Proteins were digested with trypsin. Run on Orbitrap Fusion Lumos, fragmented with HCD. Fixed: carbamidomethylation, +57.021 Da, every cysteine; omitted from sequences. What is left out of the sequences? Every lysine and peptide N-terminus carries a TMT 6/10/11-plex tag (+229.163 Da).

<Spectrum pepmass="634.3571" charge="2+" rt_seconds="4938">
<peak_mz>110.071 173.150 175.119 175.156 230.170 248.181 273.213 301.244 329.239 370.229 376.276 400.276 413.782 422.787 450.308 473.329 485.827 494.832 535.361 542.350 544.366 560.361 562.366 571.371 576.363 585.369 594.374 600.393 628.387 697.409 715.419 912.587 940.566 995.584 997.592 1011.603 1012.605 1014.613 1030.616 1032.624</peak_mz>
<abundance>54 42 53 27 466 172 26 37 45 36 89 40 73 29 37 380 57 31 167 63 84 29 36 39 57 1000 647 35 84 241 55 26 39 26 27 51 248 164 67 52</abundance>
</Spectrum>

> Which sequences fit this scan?
VLGES(ph)PK, 0.95

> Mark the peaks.
230.170 (tag ion), 301.244 (a1), 329.239 (b1), 376.276 (y1), 473.329 (y2), 542.350 (y3-H3PO4), 585.369 (p-H3PO4++), 600.393 (a4), 628.387 (b4), 697.409 (b5-H3PO4)

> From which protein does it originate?
Agrin (Agrn, A2ASQ1), residues 1628 to 1634.